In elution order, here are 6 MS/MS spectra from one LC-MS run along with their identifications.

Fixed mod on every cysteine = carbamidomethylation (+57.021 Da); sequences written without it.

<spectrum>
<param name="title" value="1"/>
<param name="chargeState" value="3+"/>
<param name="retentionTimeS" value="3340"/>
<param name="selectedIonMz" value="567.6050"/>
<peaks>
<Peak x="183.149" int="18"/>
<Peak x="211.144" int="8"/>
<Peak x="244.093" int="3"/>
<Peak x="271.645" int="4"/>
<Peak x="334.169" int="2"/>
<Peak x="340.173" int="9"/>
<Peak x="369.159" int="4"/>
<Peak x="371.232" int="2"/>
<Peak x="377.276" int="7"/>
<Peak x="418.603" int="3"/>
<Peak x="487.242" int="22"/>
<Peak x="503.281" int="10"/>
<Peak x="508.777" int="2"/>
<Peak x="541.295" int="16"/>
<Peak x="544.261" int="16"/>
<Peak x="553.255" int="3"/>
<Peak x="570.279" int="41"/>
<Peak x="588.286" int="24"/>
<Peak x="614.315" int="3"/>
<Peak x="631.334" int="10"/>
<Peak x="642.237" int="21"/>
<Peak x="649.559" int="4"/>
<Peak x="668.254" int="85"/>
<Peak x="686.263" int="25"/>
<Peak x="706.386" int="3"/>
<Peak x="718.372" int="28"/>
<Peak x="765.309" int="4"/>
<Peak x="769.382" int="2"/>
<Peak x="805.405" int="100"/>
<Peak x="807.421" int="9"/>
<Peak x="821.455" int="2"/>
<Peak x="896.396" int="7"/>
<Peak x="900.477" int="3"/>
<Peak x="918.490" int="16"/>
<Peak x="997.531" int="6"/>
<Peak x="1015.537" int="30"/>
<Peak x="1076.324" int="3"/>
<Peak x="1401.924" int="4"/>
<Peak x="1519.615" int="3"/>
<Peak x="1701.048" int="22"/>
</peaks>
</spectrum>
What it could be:
- RNS(ph)FTPLSSQDQIK: almost certain
Modified residues: phosphorylation on S3 | Chemical formula: C69H114N21O27P | Explained intensity: 71% | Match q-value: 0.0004
Fragment annotation: 183.149 is internal PL-CO, 211.144 is internal PL, 244.093 is internal QD, 340.173 is b3-H3PO4+, 371.232 is y3-NH3+, 487.242 is b4-H3PO4+, 503.281 is y4+, 588.286 is b5-H3PO4+, 614.315 is y5-NH3+, 631.334 is y5+, 668.254 is b5-H2O+, 686.263 is b5+, 718.372 is y6+, 765.309 is b6-H2O+, 805.405 is y7+, 896.396 is b7+, 900.477 is y8-H2O+, 918.490 is y8+, 997.531 is y9-H2O+, 1015.537 is y9+

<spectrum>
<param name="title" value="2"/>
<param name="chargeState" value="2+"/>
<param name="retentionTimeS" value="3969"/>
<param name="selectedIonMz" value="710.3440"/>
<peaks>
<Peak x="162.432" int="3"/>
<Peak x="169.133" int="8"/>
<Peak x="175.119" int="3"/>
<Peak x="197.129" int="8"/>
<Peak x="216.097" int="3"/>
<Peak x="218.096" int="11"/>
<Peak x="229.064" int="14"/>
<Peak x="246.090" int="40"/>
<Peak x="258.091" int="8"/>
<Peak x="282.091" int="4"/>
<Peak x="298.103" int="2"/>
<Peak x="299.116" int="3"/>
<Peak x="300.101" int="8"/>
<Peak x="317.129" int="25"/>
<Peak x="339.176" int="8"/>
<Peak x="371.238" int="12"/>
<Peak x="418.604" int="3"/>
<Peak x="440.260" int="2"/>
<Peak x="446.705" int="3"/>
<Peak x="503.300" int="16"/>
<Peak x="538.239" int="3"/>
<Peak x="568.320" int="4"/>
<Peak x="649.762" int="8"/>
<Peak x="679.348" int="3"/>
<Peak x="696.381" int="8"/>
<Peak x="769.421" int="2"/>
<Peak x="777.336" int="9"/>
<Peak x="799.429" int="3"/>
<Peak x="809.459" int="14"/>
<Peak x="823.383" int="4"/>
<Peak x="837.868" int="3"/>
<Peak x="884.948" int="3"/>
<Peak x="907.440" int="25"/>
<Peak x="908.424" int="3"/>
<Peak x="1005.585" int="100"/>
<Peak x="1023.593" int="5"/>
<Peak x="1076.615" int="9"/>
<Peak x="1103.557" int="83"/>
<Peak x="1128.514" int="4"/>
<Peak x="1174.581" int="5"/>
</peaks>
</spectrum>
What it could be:
- NMAPVLQQS(ph)PVR: almost certain
Modified residues: phosphorylation on S9 | Chemical formula: C57H99N18O20PS | Explained intensity: 85% | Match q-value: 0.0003
Fragment annotation: 169.133 is internal PV-CO, 175.119 is y1+, 197.129 is internal PV, 218.096 is a2+, 229.064 is b2-NH3+, 246.090 is b2+, 299.116 is b3-H2O+, 300.101 is b3-NH3+, 317.129 is b3+, 371.238 is y3+, 440.260 is y4-H3PO4+, 503.300 is y9-H3PO4++, 538.239 is y4+, 568.320 is y5-H3PO4+, 696.381 is y6-H3PO4+, 777.336 is y6-NH3+, 809.459 is y7-H3PO4+, 907.440 is y7+, 1005.585 is y9-H3PO4+, 1076.615 is y10-H3PO4+, 1103.557 is y9+, 1174.581 is y10+

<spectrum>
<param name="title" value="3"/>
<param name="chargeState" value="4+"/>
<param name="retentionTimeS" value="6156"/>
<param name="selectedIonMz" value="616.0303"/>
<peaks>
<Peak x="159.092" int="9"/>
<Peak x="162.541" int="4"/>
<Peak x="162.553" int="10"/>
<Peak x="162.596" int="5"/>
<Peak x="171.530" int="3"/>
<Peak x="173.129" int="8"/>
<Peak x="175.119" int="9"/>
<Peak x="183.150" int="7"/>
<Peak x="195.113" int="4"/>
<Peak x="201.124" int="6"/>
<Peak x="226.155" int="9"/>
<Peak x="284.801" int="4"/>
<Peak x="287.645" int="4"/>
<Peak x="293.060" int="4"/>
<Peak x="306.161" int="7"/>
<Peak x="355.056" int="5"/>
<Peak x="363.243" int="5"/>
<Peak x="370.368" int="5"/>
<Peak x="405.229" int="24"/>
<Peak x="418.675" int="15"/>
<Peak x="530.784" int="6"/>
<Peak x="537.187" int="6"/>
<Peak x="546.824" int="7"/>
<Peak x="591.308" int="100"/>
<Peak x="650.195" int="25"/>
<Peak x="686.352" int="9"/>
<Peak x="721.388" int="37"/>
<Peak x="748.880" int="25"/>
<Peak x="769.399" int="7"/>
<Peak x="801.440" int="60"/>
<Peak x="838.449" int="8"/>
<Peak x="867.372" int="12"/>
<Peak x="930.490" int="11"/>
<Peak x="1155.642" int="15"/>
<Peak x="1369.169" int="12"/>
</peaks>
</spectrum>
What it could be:
- TVRS(ph)PYT(ph)PDEPKEPIWVMR: highly likely
- TVRS(ph)PY(ph)TPDEPKEPIWVMR: less likely
Too few site-determining ions to place the modification firmly.
Modified residues: phosphorylation on S4 and phosphorylation on T7 | Chemical formula: C104H163N27O36P2S | Explained intensity: 64%
Fragment annotation, taking the likeliest candidate: 159.092 is immonium W, 173.129 is a2+, 175.119 is y1+, 201.124 is b2+, 226.155 is internal PK, 287.645 is y4-NH3++, 306.161 is y2+, 405.229 is y3+, 591.308 is y4+, 686.352 is b6-H3PO4+, 748.880 is y12++, 801.440 is y6+, 867.372 is b7-H3PO4+, 930.490 is y7+, 1155.642 is y9+

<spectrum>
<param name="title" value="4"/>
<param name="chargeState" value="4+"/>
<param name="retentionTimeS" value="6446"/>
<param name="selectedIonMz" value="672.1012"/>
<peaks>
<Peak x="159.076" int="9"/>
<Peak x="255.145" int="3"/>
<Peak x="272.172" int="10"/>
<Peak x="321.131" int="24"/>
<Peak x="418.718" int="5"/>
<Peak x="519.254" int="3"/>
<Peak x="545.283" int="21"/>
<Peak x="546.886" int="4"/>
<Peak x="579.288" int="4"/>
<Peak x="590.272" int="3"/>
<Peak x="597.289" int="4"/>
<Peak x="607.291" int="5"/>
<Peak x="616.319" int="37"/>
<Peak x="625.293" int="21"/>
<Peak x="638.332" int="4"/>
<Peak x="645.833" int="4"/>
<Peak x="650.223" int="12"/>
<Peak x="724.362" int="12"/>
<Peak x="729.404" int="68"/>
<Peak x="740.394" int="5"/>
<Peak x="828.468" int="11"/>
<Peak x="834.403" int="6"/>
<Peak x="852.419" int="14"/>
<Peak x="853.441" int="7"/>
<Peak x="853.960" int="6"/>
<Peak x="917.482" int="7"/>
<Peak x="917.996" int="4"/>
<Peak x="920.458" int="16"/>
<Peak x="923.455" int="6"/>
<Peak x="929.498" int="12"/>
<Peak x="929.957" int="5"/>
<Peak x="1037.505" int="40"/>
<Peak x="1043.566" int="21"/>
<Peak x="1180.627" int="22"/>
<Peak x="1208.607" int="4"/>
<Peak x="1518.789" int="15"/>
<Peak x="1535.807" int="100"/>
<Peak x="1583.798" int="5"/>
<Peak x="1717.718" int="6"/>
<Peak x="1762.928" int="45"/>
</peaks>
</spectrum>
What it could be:
- DATSHLVQAGGLGGLQHNTVLASWPR: almost certain
Modified residues: none | Chemical formula: C117H185N37O36 | Explained intensity: 80% | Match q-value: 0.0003
Fragment annotation: 159.076 is a2+, 255.145 is y2-NH3+, 272.172 is y2+, 519.254 is b11++, 545.283 is y4+, 616.319 is y5+, 625.293 is b6+, 645.833 is y11-H2O++, 724.362 is b7+, 729.404 is y6+, 828.468 is y7+, 834.403 is b8-H2O+, 852.419 is b8+, 917.482 is y18++, 920.458 is b19-H2O++, 923.455 is b9+, 1037.505 is b11+, 1043.566 is y9+, 1180.627 is y10+, 1518.789 is y14-NH3+, 1535.807 is y14+, 1762.928 is y17+

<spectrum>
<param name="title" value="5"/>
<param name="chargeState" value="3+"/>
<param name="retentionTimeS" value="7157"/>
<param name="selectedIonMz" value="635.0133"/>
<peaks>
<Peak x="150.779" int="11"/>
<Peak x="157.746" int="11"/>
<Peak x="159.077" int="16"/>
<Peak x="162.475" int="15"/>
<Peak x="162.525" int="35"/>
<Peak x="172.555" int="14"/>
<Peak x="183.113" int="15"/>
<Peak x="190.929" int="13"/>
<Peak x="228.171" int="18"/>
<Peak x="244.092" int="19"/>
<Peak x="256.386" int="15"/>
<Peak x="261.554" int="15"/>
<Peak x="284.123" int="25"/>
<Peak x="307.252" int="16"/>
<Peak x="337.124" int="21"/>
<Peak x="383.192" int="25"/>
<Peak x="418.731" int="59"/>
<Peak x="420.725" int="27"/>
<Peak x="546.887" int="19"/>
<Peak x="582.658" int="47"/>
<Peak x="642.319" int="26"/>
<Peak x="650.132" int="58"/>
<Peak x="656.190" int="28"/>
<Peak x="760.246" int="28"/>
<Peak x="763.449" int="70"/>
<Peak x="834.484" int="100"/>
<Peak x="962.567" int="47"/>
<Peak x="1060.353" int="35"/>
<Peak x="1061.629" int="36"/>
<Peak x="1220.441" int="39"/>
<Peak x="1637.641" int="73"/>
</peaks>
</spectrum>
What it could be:
- SAPGEVTEAVKAAILAGYR: highly likely
Modified residues: none | Chemical formula: C84H139N23O27 | Explained intensity: 35% | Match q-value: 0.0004
Fragment annotation: 159.077 is b2+, 284.123 is internal PGE, 383.192 is internal PGEV, 642.319 is b7+, 763.449 is y7+, 834.484 is y8+, 962.567 is y9+, 1061.629 is y10+

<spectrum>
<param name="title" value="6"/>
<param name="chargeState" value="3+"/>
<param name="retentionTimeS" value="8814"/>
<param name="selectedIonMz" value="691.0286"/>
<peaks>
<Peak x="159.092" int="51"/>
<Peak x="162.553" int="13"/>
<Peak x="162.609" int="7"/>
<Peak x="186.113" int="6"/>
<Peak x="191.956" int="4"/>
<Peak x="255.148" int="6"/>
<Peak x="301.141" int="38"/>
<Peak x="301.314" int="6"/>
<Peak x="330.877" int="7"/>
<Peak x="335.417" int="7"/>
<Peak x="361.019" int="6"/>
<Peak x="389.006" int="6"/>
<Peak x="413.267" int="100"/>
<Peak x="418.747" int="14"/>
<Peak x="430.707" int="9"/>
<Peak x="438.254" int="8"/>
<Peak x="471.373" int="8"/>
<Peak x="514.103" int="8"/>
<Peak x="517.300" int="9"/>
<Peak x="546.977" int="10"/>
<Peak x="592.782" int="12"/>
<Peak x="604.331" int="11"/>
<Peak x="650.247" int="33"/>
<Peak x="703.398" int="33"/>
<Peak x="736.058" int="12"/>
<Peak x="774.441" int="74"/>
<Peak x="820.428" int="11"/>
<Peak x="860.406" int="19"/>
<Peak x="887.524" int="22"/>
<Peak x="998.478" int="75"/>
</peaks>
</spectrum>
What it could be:
- TPEQGADTVVWLAVSEAAVK: highly likely
Modified residues: none | Chemical formula: C92H147N23O31 | Explained intensity: 44% | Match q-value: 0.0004
Fragment annotation: 159.092 is immonium W, 517.300 is y5+, 604.331 is y6+, 703.398 is y7+, 774.441 is y8+, 887.524 is y9+, 998.478 is b10+

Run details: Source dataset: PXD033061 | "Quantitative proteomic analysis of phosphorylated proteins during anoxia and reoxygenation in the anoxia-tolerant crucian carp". The sample material stems from Carassius carassius. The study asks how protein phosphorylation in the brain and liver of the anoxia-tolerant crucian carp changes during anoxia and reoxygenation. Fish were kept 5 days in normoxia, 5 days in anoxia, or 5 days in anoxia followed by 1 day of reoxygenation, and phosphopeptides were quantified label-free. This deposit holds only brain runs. Brain tissue lysed, acetone-precipitated, reduced, alkylated and trypsin-digested; phosphopeptides enriched on TiO2; nano-LC C18 50 cm, 180 min gradient; Q Exactive data-dependent top-10 HCD, label-free quantitation. The sample: material: brain; extract: phosphopeptides (TiO2 enrichment). Digestion enzyme: trypsin. MS instrument: Q Exactive.